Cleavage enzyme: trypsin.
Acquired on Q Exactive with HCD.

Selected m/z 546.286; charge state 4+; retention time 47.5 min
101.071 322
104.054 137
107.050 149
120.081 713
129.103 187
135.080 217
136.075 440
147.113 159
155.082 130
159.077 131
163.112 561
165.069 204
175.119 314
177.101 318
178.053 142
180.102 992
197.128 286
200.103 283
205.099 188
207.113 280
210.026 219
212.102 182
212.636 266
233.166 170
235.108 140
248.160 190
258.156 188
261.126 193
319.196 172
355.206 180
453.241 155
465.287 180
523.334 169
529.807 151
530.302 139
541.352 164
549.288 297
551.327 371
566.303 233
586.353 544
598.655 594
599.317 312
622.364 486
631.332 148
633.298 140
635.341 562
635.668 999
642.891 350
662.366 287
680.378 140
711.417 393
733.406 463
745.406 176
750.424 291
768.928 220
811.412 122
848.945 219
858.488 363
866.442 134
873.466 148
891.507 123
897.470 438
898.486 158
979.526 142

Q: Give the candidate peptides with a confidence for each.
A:
1. LM(ox)QPC(cam)DHIIEIQFPLRR - 99%

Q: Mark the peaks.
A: 101.071 = imm. Q, 104.054 = imm. M, 120.081 = imm. F, 175.119 = y1, 197.128 = b2-CH4SO, 261.126 = b2, 465.287 = y7(2+), 529.807 = y8(2+), 541.352 = y4, 566.303 = y13(3+), 586.353 = y9(2+), 598.655 = y14(3+), 642.891 = y10(2+), 711.417 = y11(2+), 768.928 = y12(2+), 848.945 = y13(2+), 897.470 = y14(2+)

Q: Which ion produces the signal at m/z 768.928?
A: m/z 768.928 is labelled y12(2+), which refers to the last 12 residues (DHIIEIQFPLRR), charge 2+.